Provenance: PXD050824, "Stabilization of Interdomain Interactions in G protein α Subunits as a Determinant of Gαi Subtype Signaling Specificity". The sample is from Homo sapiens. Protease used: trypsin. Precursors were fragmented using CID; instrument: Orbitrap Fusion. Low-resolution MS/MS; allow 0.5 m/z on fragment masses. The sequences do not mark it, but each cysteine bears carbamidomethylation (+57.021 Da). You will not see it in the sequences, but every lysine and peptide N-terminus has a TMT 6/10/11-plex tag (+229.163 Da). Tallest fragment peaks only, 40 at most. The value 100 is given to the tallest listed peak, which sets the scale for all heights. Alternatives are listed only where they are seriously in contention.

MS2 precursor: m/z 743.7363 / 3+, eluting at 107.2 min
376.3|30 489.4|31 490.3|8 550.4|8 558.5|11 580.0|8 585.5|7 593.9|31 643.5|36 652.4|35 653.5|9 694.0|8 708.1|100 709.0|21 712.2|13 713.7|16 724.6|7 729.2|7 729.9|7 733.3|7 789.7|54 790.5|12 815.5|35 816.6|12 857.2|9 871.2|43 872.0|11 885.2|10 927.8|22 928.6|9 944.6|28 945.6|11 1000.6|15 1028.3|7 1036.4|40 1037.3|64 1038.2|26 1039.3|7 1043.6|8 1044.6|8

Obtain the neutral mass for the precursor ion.
Multiplying (m/z − 1.00728) by 3 gives a neutral mass of 2228.187 Da.

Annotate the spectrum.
{"376.3": "y1", "489.4": "y2", "490.3": "y2 isotope", "558.5": "b7++", "643.5": "b9++", "652.4": "y3", "653.5": "y3 isotope", "708.1": "b10++", "789.7": "b11++", "815.5": "y4", "816.6": "y4 isotope", "871.2": "b12++", "927.8": "b13++", "944.6": "y5", "945.6": "y5 isotope", "1043.6": "y6", "1044.6": "b6"}

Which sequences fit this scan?
LCRPCQAAVEYYIK (prob. 0.99)